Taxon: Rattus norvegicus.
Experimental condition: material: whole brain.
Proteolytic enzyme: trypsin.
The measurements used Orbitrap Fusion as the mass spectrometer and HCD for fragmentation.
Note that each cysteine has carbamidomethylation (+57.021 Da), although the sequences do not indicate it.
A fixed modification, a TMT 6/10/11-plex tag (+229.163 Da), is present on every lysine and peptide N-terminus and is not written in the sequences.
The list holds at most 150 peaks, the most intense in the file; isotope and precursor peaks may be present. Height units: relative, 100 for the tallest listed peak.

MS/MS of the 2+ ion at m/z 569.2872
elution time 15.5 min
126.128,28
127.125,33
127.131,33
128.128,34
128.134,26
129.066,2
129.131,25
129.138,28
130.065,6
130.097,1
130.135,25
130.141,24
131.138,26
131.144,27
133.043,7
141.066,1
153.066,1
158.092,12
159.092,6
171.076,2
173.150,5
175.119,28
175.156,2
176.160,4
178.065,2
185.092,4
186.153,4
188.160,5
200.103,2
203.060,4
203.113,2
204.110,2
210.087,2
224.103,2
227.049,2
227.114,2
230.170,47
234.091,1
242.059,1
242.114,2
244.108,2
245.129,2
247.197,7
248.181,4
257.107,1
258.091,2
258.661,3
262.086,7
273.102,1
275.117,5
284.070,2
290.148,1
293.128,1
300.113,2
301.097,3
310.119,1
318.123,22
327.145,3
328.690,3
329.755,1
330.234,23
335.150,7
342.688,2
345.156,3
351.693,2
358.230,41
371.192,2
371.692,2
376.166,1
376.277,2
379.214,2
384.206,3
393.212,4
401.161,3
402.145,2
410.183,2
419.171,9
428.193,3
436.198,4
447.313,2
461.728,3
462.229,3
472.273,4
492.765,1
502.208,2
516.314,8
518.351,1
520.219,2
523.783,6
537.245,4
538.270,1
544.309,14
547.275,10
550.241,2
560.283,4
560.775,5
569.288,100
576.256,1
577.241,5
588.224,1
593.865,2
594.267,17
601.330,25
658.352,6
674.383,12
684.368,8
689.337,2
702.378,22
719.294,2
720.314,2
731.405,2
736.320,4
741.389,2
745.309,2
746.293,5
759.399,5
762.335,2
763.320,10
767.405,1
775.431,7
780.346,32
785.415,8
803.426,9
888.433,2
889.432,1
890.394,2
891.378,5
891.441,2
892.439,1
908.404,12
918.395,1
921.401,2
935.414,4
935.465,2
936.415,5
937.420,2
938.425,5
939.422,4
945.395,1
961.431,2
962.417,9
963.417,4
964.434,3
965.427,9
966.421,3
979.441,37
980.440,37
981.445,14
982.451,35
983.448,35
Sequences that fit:
1. QWGTTCR (confidence 0.99)
Mods: only the fixed ones
Chemical formula: C45[13C]4H77N14[15N]O14S
Calculated monoisotopic mass: 1136.5600 Da
Error: -0.1 ppm
Intensity explained: 65%
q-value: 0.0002
Order taken from the database: none
Marked peaks: 175.119 -> y1, 335.150 -> y2, 436.198 -> y3, 537.245 -> y4, 594.267 -> y5, 780.346 -> y6, 358.230 -> b1, 544.309 -> b2, 601.330 -> b3, 702.378 -> b4, 803.426 -> b5, 158.092 -> y1-NH3, 318.123 -> y2-NH3, 419.171 -> y3-NH3, 520.219 -> y4-NH3, 576.256 -> y5-H2O, 577.241 -> y5-NH3, 762.335 -> y6-H2O, 763.320 -> y6-NH3, 684.368 -> b4-H2O, 785.415 -> b5-H2O, 330.234 -> a1, 516.314 -> a2, 674.383 -> a4, 775.431 -> a5, 560.283 -> prec-H2O(2+), 560.775 -> prec-NH3(2+), 569.288 -> prec(2+), 234.091 -> TC-CO internal, 244.108 -> WG internal, 262.086 -> TC internal, 327.145 -> WGT-H2O internal, 345.156 -> WGT internal, 133.043 -> Imm-C(cam), 159.092 -> Imm-W, 230.170 -> tag ion, 126.128 -> reporter ion, 127.125 -> reporter ion, 127.131 -> reporter ion, 128.128 -> reporter ion, 128.134 -> reporter ion, 129.131 -> reporter ion, 129.138 -> reporter ion, 130.135 -> reporter ion, 130.141 -> reporter ion, 131.138 -> reporter ion, 131.144 -> reporter ion